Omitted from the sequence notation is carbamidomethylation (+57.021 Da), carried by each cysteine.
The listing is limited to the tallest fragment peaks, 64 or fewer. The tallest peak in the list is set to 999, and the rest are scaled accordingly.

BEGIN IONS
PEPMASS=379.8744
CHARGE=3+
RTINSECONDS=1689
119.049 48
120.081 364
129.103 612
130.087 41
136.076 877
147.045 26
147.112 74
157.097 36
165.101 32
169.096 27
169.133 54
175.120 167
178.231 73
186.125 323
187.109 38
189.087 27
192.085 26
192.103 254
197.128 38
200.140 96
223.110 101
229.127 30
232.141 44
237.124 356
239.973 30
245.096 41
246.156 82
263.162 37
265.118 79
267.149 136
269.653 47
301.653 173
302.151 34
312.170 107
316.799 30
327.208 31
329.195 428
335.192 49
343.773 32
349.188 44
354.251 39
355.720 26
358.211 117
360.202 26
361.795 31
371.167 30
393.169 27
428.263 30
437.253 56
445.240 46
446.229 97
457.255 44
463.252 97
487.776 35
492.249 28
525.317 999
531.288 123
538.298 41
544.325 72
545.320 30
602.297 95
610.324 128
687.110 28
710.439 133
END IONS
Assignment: YTYGKPVPGR, 0.99
Molecular formula: C53H80N14O14 | Theoretical neutral mass: 1136.5978 Da | Precursor error: +3.1 ppm | Bond coverage: 9 of 9 | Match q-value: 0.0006 | Protein: Alpha-2-macroglobulin (A2M, Q7SIH1) | Species: Bos taurus | Measured neutral mass: 1136.601 Da | Order taken from the database: none
Annotation: immonium Y 136.076; y3^2+ 165.101; int PV-CO 169.133; y1 175.120; int GK 186.125; int PV 197.128; y2 232.141; a2 237.124; y5^2+ 263.162; b2 265.118; y3-NH3 312.170; y6^2+ 327.208; y3 329.195; int YGK 349.188; y7^2+ 355.720; y4 428.263; y8^2+ 437.253; y9^2+ 487.776; y5 525.317; y7 710.439

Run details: The sample comes from Mus musculus. Cleavage enzyme: trypsin. Fragment spectra were generated by HCD and measured on Orbitrap Fusion Lumos.